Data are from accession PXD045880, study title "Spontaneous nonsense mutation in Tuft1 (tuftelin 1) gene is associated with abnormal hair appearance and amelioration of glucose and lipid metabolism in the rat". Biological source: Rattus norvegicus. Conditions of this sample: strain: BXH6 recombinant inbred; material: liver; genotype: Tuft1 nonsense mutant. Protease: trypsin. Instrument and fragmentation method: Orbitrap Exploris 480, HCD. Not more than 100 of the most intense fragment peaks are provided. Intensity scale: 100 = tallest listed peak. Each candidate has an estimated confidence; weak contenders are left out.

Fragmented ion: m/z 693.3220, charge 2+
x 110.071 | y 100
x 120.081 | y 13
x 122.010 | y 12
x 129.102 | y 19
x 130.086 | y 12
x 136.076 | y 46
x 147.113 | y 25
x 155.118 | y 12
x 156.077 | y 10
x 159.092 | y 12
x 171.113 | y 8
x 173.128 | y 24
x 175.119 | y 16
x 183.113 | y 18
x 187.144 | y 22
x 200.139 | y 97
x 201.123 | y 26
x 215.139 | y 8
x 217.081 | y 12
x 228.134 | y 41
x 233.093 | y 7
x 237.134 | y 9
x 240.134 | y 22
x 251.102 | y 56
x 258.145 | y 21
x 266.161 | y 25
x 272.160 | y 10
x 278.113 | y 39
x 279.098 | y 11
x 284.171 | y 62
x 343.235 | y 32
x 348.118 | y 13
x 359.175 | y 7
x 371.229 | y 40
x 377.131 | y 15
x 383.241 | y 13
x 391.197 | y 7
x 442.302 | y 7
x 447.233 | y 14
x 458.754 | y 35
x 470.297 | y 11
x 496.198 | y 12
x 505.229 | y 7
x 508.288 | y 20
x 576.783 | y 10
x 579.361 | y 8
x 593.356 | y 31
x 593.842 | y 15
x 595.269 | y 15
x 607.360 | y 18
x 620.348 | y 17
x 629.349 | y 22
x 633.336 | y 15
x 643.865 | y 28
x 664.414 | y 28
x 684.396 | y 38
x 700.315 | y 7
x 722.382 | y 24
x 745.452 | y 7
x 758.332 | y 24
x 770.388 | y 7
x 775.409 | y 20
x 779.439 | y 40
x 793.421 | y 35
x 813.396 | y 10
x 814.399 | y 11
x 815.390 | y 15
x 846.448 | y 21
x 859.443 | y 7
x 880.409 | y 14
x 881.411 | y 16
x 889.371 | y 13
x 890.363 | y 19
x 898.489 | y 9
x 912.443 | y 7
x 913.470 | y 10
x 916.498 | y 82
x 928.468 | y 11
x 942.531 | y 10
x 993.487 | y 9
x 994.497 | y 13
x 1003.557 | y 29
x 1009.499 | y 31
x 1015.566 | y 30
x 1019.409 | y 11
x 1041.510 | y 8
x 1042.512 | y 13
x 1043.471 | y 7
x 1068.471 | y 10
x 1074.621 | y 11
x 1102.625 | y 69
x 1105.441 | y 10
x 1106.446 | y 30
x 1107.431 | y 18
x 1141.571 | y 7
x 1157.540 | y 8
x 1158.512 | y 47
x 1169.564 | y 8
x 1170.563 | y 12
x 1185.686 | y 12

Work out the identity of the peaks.
147.113: y1, 447.233: y3, 775.409: y6, 846.448: y7, 1158.512: y9, 228.134: b2, 377.131: b3, 129.102: y1-H2O, 130.086: y1-NH3, 200.139: a2, 136.076: imm(Y), 159.092: imm(W)

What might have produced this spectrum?
NLC[+45.9877]YANTINWK (confident)
Looks chimeric with: DYSEMYVTC[+45.9877]AR (2+, m/z 692.27): 175.119: y1, 279.098: b2, 496.198: y4, 595.269: y5, 758.332: y6, 889.371: y7, 1105.441: y9